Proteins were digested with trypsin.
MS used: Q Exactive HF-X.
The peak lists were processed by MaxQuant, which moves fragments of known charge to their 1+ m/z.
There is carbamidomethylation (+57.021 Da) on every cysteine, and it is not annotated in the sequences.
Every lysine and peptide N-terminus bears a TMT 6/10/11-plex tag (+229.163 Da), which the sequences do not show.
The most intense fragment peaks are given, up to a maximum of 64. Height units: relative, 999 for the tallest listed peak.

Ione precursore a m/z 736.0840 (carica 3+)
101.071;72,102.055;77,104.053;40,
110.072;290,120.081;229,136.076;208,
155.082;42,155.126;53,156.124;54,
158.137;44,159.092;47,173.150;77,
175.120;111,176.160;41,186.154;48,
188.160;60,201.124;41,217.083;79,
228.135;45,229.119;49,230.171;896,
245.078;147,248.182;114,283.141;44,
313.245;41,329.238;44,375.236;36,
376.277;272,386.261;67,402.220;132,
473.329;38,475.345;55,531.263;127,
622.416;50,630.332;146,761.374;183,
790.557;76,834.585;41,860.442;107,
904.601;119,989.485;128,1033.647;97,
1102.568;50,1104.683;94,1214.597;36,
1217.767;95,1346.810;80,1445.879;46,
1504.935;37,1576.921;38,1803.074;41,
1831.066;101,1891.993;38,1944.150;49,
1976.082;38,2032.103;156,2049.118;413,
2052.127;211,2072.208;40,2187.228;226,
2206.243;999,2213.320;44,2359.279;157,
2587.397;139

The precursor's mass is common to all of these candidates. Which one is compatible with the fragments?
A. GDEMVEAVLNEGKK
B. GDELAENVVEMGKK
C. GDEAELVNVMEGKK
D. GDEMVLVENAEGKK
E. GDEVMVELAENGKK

E, sequence GDEVMVELAENGKK. Ion matches (b and y): 7 for A, 4 for B, 4 for C, 8 for D and 16 for E.

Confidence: firm
Peak labels: {"102.06": "immonium E", "104.05": "immonium M", "230.17": "intact tag", "376.28": "y_1", "402.22": "b_2", "531.26": "b_3", "630.33": "b_4", "761.37": "b_5", "790.56": "y_3", "860.44": "b_6", "904.60": "y_4", "989.49": "b_7", "1033.65": "y_5", "1102.57": "b_8", "1104.68": "y_6", "1217.77": "y_7", "1346.81": "y_8", "1445.88": "y_9", "1576.92": "y_10", "2206.24": "prec"}